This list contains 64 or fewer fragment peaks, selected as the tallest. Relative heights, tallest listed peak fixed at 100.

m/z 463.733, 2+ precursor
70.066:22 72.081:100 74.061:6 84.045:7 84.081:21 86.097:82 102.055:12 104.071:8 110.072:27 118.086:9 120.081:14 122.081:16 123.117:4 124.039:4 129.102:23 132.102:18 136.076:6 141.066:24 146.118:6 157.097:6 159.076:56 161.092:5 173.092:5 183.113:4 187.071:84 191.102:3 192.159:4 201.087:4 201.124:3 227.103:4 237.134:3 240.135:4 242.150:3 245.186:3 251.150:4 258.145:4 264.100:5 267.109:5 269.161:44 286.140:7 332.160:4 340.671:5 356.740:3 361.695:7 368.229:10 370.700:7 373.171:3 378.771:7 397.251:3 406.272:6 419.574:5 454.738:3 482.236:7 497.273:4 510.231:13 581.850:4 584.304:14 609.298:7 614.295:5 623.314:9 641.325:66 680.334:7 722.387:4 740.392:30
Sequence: GEVGSEVHL (very strong, 99%)
Modified residues: none; Explained intensity: 70%; Source protein: Claspin (CLSPN, Q9HAW4); Organism: Homo sapiens
Labelled peaks: 72.081: V immonium; 84.045: E-H2O immonium; 86.097: L/I immonium; 102.055: E immonium; 110.072: H immonium; 129.102: internal-VG-CO; 132.102: y1; 157.097: internal-VG; 159.076: a2; 187.071: b2; 237.134: internal-VH; 240.135: y4-H2O++; 251.150: y2-H2O; 258.145: a3; 269.161: y2; 286.140: b3; 361.695: y7-H2O++; 368.229: y3; 370.700: y7++; 373.171: internal-EVGS; 497.273: y4; 584.304: y5; 623.314: y6-H2O; 641.325: y6; 722.387: y7-H2O; 740.392: y7

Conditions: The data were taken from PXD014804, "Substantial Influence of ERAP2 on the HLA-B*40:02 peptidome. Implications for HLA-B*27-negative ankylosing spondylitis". Sampled organism(s): Homo sapiens. Experimental condition: strain: HMy2.C1R transfected with HLA-B*40:02; material: B lymphoblastoid cells; extract: HLA class I-bound peptides (W6/32 immunoaffinity, acid elution). Proteolytic digestion was not part of the sample preparation. How were the spectra acquired? On Q Exactive, using HCD.